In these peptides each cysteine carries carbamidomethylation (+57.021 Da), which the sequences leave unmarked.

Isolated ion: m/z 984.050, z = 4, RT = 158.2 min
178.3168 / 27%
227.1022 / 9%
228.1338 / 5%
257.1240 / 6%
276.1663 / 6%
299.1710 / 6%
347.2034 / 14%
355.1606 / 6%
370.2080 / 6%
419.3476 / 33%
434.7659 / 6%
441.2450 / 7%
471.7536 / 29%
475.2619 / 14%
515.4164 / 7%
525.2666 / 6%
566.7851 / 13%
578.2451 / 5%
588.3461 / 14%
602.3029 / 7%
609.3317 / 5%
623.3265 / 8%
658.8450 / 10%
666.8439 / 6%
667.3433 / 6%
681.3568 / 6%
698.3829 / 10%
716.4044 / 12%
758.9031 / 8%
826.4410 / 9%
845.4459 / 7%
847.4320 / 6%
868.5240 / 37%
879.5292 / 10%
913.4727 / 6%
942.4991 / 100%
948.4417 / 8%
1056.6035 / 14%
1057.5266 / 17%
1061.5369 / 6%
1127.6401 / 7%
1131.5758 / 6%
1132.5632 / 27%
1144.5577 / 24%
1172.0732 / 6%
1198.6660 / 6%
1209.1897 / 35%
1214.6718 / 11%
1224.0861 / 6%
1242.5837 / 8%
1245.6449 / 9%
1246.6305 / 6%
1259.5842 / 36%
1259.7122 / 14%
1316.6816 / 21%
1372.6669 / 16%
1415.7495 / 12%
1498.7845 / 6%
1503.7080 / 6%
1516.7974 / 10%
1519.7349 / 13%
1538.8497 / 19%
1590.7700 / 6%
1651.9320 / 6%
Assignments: 227.10 -> int PE | 228.13 -> int NI | 299.17 -> int ANI | 370.21 -> int QLQ | 434.77 -> y8(2+) | 441.25 -> int QLQA | 471.75 -> b9-H2O(2+) | 525.27 -> int PEANI | 566.79 -> b11(2+) | 609.33 -> int PQLQAA | 623.33 -> b12(2+) | 658.85 -> b13(2+) | 758.90 -> b15(2+) | 847.43 -> b8 | 868.52 -> y8 | 942.50 -> b9-H2O | 1056.60 -> y10 | 1127.64 -> y11 | 1132.56 -> b11 | 1209.19 -> y23(2+) | 1214.67 -> y12 | 1245.64 -> b12 | 1259.71 -> y24(2+) | 1316.68 -> b13 | 1415.75 -> b14 | 1498.78 -> b15-H2O | 1516.80 -> b15 | 1538.85 -> y15 | 1651.93 -> y16
Candidate peptides: {"AIPDHLAELGDLAVTPEANIIKLPNISASTPQLQAAIK": "highly likely"}
Modified residues: none; Molecular formula: C176H294N46O55; Explained intensity: 54%; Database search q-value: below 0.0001; Precursor neutral mass: 3932.171 Da; Order taken from the database: A1-E8, L9-D11, P16-K22, P24-I26, S29-T30, P31-K38

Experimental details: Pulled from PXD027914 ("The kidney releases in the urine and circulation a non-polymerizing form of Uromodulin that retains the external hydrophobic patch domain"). The sample: organism: Homo sapiens; method: Orbitrap Fusion Lumos, trypsin digest, EThcD. Protease: trypsin. The method of fragmentation was HCD.